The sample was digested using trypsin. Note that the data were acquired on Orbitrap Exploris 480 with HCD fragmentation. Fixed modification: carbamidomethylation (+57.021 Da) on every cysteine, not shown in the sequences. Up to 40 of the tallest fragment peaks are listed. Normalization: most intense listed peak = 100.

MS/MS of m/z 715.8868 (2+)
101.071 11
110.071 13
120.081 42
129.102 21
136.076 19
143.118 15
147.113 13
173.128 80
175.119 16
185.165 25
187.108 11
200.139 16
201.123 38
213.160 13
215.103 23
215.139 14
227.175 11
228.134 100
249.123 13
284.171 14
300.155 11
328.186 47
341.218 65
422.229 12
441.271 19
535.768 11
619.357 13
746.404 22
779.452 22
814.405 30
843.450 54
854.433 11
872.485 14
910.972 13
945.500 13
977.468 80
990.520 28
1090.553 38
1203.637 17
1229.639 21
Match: INLLYNTSDLHK
Conf.: 0.99
Runners-up: none
Modifications: none
Chemical formula: C64H103N17O20
Precursor error: +1.8 ppm
Intensity explained: 41%
Measured neutral mass: 1429.759 Da
Order not fixed by the main ion series: I1-N2, N6-L10
Marked peaks: 110.071 [H immonium], 129.102 [y1-H2O], 136.076 [Y immonium], 147.113 [y1], 200.139 [a2], 228.134 [b2], 284.171 [y2], 341.218 [b3], 814.405 [y7], 977.468 [y8], 1090.553 [y9], 1203.637 [y10]